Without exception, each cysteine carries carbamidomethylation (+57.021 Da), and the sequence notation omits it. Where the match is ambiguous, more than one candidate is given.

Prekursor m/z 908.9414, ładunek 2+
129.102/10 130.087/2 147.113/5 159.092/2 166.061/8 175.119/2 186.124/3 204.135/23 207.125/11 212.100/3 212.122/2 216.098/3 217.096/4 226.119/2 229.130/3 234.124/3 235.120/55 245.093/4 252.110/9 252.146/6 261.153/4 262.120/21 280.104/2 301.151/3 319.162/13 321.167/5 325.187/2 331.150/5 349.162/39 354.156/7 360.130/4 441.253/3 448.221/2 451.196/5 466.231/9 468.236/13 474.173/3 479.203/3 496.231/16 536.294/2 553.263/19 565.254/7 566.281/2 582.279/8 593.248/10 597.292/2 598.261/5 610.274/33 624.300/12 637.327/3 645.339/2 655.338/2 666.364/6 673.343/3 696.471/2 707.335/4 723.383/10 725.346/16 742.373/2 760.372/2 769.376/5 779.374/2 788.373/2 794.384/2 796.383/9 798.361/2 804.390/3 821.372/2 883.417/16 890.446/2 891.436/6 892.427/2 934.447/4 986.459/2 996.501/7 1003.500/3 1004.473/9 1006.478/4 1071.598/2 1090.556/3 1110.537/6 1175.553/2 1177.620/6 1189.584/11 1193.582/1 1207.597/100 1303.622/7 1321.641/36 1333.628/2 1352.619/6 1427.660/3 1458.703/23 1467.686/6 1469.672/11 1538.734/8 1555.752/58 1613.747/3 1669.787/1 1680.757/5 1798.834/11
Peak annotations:
- y1, 147.113
- y2, 204.135
- y3, 319.162
- y4, 466.231
- y5, 553.263
- y6, 624.300
- y7, 725.346
- y8, 796.383
- y9, 883.417
- y10, 996.501
- y11, 1110.537
- y12, 1207.597
- y13, 1321.641
- y14, 1458.703
- y15, 1555.752
- y16, 1669.787
- b2, 262.120
- b4, 496.231
- b5, 610.274
- b7, 821.372
- b8, 934.447
- b11, 1193.582
- b11++, 597.292
- b15, 1613.747
- y1-H2O, 129.102
- y1-NH3, 130.087
- y2-H2O, 186.124
- y3-H2O, 301.151
- y4-H2O, 448.221
- y12-H2O, 1189.584
- y13-H2O, 1303.622
- y15-NH3, 1538.734
- y15-H2O++, 769.376
- b2-NH3, 245.093
- b4-NH3, 479.203
- b5-NH3, 593.248
- b11-H2O, 1175.553
- b13-H2O, 1333.628
- b15-H2O++, 798.361
- a2, 234.124
- a4, 468.236
- a5, 582.279
- PH-CO internal, 207.125
- PH internal, 235.120
- HN internal, 252.110
- PNL internal, 325.187
- NPH internal, 349.162
- PHNPNL internal, 673.343
ID: FNPHNPNLSATASFDGK (almost certain)
Calculated mass: 1815.8540 Da
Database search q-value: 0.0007
From protein: Protein transport protein SEC31 (SMACR_06728, A0A8S8ZL78)
Position in protein: 304-320
Protein's organism: Sordaria macrospora
Stretches of unproven order: none

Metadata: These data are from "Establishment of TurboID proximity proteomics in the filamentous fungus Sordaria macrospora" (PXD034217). Organism of origin: Sordaria macrospora. Experimental condition: material: mycelium; medium: Sordaria Westergaard's medium with 50 nM biotin and 40 mg/L arginine; time: 4 days growth; treatment: biotin boost 10 µM, 30 min; extract: biotin affinity purification (Strep-Tactin). enzyme=trypsin. The data come from Q Exactive HF. These are deconvoluted peaks, so an ion of higher charge, the precursor included, can appear at its 1+ m/z.